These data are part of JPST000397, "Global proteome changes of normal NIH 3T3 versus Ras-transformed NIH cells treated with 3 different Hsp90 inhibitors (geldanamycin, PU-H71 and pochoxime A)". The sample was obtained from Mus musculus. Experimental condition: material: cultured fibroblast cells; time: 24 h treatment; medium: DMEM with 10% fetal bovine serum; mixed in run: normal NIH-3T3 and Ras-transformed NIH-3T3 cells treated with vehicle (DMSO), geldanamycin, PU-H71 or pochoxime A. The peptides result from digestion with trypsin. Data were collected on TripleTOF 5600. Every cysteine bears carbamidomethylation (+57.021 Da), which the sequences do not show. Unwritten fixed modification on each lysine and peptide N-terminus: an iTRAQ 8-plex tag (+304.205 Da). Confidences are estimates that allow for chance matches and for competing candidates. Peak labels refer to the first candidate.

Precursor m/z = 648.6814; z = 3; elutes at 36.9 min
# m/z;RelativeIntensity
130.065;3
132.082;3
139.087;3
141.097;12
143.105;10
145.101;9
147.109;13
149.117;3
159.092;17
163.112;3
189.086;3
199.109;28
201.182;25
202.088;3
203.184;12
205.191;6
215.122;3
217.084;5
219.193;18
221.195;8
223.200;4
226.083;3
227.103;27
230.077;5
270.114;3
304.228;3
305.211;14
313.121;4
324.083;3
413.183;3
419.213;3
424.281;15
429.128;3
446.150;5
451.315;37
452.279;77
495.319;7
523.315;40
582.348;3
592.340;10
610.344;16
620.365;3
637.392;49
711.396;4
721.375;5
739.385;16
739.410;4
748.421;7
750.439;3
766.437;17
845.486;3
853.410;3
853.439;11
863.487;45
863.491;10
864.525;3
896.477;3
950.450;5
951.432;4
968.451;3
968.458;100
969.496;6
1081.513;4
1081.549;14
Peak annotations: immonium W (159.092); internal PE-CO (199.109); internal PE (227.103); internal ND (230.077); whole tag (305.211); internal PEW (413.183); a1 (424.281); internal SEND (446.150); y1 (451.315); b1 (452.279); a2 (495.319); b2 (523.315); a3 (582.348); b3-H2O (592.340); b3 (610.344); y2-NH3 (620.365); y2 (637.392); a4 (711.396); b4-H2O (721.375); b4 (739.385); y3-H2O (748.421); y3 (766.437); y4-H2O (845.486); b5 (853.439); y4 (863.491); b6-H2O (950.450); b6-NH3 (951.432); b6 (968.458); b7 (1081.549)
Possible identities:
- FASENDLPEWK [99%]
Calculated mass: 1943.0250 Da; Precursor mass error: -1.4 ppm; Bonds covered: 10 of 10; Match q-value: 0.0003; Observed mass: 1943.022 Da